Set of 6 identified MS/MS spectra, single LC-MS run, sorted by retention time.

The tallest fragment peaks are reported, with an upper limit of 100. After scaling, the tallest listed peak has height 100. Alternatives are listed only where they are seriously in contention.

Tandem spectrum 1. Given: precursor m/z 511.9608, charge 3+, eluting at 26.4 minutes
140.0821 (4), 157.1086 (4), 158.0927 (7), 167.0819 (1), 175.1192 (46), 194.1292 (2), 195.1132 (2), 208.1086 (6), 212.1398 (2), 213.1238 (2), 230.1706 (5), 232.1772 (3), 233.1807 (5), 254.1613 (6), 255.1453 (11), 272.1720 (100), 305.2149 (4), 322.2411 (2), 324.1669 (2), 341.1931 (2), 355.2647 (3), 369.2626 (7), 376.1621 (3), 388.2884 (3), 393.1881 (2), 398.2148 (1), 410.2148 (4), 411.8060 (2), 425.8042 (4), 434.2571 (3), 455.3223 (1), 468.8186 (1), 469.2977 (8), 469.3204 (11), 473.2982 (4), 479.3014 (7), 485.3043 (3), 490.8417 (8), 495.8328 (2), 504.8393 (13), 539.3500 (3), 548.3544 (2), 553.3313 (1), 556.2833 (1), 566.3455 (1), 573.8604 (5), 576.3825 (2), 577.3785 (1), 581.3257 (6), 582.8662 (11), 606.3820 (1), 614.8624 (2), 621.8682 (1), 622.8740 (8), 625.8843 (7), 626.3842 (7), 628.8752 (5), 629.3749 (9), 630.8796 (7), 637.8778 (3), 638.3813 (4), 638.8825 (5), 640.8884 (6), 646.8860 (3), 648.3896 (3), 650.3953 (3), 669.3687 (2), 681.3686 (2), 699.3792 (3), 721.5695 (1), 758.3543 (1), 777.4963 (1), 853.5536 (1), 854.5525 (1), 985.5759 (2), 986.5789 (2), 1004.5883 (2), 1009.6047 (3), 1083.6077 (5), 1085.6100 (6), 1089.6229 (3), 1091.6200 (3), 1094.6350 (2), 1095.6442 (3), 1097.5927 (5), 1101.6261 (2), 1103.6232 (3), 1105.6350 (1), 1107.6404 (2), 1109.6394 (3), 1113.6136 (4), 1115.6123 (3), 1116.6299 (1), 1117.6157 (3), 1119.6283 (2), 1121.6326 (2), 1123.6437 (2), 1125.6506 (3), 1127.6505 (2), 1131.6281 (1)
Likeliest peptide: (+304.21)-K(+304.21)LSASS(+79.97)PR
Reliability: 95%
Could also be: nothing close
Identified fragments:
157.1086: y1-H2O
158.0927: y1-NH3
175.1192: y1
254.1613: y2-H2O
255.1453: y2-NH3
272.1720: y2
305.2149: cleaved tag
341.1931: y3-H3PO4
369.2626: b1^2
425.8042: b2^2
469.3204: b3^2
479.3014: parent-H3PO4^3
495.8328: b4-H2O^2
504.8393: b4^2
539.3500: b5-H2O^2
548.3544: b5^2
582.8662: b6-H3PO4^2
699.3792: y7-H3PO4

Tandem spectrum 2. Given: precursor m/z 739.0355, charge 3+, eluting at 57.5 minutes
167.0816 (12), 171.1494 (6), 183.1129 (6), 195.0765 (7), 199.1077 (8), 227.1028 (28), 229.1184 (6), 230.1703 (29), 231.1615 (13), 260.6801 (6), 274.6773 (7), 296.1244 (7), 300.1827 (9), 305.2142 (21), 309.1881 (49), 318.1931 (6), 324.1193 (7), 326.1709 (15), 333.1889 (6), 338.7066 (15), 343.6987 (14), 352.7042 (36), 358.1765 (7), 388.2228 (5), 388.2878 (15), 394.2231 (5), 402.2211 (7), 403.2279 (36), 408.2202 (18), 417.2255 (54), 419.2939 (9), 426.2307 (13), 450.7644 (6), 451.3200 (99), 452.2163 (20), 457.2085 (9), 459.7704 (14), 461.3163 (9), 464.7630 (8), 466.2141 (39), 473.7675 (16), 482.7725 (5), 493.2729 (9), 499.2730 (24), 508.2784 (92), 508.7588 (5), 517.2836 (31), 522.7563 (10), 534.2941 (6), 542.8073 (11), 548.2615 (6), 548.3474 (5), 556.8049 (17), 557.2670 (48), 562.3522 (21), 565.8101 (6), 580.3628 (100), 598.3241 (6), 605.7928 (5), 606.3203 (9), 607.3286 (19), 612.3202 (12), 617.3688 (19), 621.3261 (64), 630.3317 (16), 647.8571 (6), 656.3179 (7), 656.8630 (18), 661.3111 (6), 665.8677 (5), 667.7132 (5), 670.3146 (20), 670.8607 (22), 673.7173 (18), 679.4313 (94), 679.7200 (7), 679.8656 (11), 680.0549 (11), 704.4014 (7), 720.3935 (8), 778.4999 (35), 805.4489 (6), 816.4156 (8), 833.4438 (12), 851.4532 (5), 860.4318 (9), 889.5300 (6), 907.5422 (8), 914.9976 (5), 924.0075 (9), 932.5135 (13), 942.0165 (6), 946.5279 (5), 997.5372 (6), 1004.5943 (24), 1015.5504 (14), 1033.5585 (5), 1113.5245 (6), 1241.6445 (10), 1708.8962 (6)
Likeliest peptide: (+304.21)-RSS(+79.97)SELS(+79.97)PEVVEK(+304.21)
Reliability: 90%
Could also be: (+304.21)-RSSS(+79.97)ELS(+79.97)PEVVEK(+304.21) (10%)
The fragments leave the site open.
Identified fragments, taking the likeliest candidate:
199.1077: int. PE-CO
227.1028: int. PE
229.1184: int. EV
231.1615: b1^2
274.6773: b2^2
305.2142: cleaved tag
309.1881: b3-H3PO4^2
326.1709: int. PEV
352.7042: b4-H3PO4^2
358.1765: b3^2
417.2255: b5-H3PO4^2
451.3200: y1
457.2085: b5-H2O^2
461.3163: b1
466.2141: b5^2
473.7675: b6-H3PO4^2
522.7563: b6^2
548.3474: b2
557.2670: b7-H3PO4^2
562.3522: y2-H2O
580.3628: y2
605.7928: b8-H3PO4^2
617.3688: b3-H3PO4
670.3146: b9-H3PO4^2
679.4313: y3
704.4014: b4-H3PO4
778.4999: y4
833.4438: b5-H3PO4
889.5300: y5-H2O
907.5422: y5
946.5279: b6-H3PO4
1004.5943: y6
1113.5245: b7-H3PO4

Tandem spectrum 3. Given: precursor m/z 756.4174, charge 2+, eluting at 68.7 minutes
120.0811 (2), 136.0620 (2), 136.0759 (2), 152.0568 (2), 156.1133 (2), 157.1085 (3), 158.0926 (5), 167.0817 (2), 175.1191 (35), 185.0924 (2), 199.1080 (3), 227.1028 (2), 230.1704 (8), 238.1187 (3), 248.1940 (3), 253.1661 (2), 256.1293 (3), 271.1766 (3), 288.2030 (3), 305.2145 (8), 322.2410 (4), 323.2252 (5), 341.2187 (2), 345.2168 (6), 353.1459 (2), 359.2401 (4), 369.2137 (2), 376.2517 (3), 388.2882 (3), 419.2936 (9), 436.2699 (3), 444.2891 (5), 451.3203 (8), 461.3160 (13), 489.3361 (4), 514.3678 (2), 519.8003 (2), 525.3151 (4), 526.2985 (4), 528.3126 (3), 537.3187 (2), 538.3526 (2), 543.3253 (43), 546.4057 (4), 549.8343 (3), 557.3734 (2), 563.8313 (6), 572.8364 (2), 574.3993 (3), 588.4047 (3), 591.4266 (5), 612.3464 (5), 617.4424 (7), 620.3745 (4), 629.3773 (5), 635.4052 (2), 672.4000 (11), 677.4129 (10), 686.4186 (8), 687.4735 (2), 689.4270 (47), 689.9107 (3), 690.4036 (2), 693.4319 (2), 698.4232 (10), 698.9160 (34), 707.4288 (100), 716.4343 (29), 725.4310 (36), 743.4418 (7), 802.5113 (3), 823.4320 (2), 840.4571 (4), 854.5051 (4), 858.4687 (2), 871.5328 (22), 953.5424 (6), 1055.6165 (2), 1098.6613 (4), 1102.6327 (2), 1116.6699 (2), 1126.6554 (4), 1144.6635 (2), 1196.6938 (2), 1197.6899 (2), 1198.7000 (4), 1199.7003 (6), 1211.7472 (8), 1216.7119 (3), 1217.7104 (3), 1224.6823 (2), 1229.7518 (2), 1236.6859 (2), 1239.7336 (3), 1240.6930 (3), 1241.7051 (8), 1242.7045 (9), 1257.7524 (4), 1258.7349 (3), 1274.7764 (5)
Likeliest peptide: (+304.21)-RIDIS(+79.97)PSALR
Reliability: 99%
Could also be: nothing close
Identified fragments:
157.1085: y1-H2O
158.0926: y1-NH3
167.0817: int. PS-H2O
175.1191: y1
185.0924: int. PS
238.1187: int. PSA-H2O
256.1293: int. PSA
271.1766: y2-NH3
288.2030: y2
305.2145: cleaved tag
359.2401: y3
369.2137: int. PSAL
436.2699: b5-H3PO4^2
461.3160: b1
525.3151: y5-H2O
526.2985: y5-NH3
528.3126: b7-H3PO4^2
543.3253: y5
546.4057: a2
557.3734: b2-NH3
563.8313: b8-H3PO4^2
574.3993: b2
612.3464: y6-H3PO4
620.3745: b9-H3PO4^2
672.4000: b3-NH3
689.4270: b3
707.4288: parent-H3PO4^2
725.4310: y7-H3PO4
802.5113: b4
840.4571: y8-H3PO4
871.5328: b5-H3PO4
953.5424: y9-H3PO4
1055.6165: b7-H3PO4
1126.6554: b8-H3PO4
1239.7336: b9-H3PO4

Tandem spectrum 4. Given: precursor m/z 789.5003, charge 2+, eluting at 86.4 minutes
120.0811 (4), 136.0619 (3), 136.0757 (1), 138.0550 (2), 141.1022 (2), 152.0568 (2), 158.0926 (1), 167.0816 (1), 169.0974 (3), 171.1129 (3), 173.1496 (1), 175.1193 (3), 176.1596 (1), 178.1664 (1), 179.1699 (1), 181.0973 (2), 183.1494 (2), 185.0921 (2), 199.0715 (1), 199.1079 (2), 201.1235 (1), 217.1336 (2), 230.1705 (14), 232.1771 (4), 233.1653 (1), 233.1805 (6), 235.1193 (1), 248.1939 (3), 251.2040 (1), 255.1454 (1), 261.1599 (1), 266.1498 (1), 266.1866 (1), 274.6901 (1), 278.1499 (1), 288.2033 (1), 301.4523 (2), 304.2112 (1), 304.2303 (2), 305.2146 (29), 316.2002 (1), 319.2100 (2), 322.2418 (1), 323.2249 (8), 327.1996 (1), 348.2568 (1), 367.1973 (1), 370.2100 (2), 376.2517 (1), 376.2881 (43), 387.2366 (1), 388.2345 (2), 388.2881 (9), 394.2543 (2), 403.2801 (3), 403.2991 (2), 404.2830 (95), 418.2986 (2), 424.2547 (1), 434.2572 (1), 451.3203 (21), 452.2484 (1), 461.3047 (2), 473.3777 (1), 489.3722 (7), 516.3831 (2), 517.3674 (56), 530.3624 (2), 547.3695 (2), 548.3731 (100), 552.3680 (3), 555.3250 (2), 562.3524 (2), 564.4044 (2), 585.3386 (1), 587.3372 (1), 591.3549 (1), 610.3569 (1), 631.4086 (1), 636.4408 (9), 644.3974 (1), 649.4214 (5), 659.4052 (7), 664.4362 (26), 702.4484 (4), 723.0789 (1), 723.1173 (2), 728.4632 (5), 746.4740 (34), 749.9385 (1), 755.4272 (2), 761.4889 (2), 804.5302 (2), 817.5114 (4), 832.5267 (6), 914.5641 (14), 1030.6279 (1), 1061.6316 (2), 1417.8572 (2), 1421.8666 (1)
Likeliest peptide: (+304.21)-VIFPAPTPK(+304.21)
Reliability: 99%
Could also be: nothing close
Identified fragments:
120.0811: immonium F
141.1022: int. PA-CO
169.0974: int. PA
171.1129: int. PT-CO
181.0973: int. PT-H2O
199.1079: int. PT
233.1653: int. IF-CO
261.1599: int. IF
266.1498: int. PAP
305.2146: cleaved tag
367.1973: int. PAPT
376.2881: a1
404.2830: b1
451.3203: y1
489.3722: a2
517.3674: b2
530.3624: y2-H2O
548.3731: y2
631.4086: y3-H2O
636.4408: a3
649.4214: y3
664.4362: b3
728.4632: y4-H2O
746.4740: y4
761.4889: b4
804.5302: a5
817.5114: y5
832.5267: b5
914.5641: y6
1030.6279: b7
1061.6316: y7

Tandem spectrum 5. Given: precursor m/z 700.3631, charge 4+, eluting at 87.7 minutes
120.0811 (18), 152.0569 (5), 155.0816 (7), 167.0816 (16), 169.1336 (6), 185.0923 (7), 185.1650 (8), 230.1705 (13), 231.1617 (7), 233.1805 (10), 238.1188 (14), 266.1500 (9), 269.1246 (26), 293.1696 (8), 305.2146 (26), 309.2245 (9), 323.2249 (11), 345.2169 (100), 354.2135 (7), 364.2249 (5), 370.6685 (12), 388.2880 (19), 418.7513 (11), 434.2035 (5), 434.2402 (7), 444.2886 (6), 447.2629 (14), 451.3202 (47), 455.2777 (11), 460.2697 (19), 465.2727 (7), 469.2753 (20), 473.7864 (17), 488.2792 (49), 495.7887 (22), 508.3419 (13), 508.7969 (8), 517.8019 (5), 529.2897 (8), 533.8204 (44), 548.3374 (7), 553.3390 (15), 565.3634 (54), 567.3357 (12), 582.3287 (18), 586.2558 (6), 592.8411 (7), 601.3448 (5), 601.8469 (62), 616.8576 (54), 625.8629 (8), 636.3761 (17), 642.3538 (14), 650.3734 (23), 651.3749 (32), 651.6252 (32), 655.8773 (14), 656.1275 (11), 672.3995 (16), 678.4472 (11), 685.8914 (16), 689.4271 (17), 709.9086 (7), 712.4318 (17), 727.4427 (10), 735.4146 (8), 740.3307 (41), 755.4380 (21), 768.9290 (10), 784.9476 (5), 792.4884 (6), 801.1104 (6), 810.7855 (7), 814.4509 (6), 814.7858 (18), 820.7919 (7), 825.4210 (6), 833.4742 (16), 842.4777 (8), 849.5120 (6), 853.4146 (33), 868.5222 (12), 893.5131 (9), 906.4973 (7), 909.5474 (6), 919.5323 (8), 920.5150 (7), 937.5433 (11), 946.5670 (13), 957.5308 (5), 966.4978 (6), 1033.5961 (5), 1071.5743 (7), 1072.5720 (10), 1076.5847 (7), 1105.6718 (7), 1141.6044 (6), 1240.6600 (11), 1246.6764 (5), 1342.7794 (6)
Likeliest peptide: (+304.21)-RIDFTPVS(+79.97)PAPS(+79.97)PTRGFGK(+304.21)
Reliability: 95%
Could also be: nothing close
Identified fragments:
120.0811: immonium F
231.1617: b1^2
266.1500: int. PAP
305.2146: cleaved tag
345.2169: b3^2
418.7513: b4^2
451.3202: y1
460.2697: b5-H2O^2
469.2753: b5^2
508.3419: y2
508.7969: b6-H2O^2
517.8019: b6^2
533.8204: y7^2
567.3357: b7^2
601.8469: b8-H3PO4^2
616.8576: y9-H3PO4^2
650.3734: b9-H3PO4^2
672.3995: b3-NH3
685.8914: b10-H3PO4^2
689.4271: b3
712.4318: y4
909.5474: a5
919.5323: b5-H2O
920.5150: b5-NH3
937.5433: b5

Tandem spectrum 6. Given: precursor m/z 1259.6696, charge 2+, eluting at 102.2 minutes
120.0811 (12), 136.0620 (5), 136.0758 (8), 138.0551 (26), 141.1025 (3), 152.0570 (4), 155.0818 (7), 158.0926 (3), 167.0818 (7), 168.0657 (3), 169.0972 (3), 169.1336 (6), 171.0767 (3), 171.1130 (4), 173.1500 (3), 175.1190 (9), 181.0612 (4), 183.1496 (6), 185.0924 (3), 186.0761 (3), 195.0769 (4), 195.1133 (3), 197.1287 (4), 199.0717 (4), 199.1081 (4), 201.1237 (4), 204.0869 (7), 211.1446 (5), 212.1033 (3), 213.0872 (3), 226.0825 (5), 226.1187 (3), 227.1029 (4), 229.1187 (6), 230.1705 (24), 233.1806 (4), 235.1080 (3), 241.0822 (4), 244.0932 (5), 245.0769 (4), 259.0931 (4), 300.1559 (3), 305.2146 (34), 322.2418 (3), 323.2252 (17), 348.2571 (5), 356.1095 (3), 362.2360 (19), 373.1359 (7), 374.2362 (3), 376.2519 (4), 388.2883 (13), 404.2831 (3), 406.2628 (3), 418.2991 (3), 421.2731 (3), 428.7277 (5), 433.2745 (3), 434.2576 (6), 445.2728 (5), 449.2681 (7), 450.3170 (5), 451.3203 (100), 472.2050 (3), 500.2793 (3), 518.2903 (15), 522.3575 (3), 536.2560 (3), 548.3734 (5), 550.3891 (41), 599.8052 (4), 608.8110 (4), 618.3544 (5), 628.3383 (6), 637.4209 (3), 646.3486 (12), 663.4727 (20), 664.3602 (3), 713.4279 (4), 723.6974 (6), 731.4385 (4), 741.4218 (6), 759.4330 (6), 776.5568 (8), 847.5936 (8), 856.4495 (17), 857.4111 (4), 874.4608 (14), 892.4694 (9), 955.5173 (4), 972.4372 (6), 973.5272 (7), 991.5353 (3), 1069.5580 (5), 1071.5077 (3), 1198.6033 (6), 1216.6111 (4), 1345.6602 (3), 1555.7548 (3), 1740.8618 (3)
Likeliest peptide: (+304.21)-GSS(+79.97)QLDVNEEVEALIVK(+304.21)
Reliability: 99%
Could also be: nothing close
Identified fragments:
300.1559: int. VEA
305.2146: cleaved tag
362.2360: b1
373.1359: int. NEE
421.2731: a2
449.2681: b2
451.3203: y1
472.2050: int. VNEE
518.2903: b3-H3PO4
550.3891: y2
646.3486: b4-H3PO4
663.4727: y3
759.4330: b5-H3PO4
776.5568: y4
847.5936: y5
857.4111: b5
874.4608: b6-H3PO4
972.4372: b6
973.5272: b7-H3PO4
1071.5077: b7
1216.6111: b9-H3PO4
1345.6602: b10-H3PO4

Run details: The biological material was derived from Mus musculus. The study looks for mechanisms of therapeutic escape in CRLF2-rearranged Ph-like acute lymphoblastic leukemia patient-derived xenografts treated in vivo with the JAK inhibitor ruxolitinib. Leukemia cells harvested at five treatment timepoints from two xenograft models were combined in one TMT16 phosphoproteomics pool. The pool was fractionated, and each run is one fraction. The sample: run type: fraction series; material: leukemia cells from xenograft; health: CRLF2-rearranged Ph-like B-cell acute lymphoblastic leukemia; treatment: ruxolitinib in vivo; extract: TiO2 phosphopeptide enrichment; mixed channels: ruxolitinib 0, 3, 7, 28, 56 days in two xenograft models; fraction: 11. The protease here was trypsin. Instrument used: Q Exactive HF. Fragmentation used: HCD.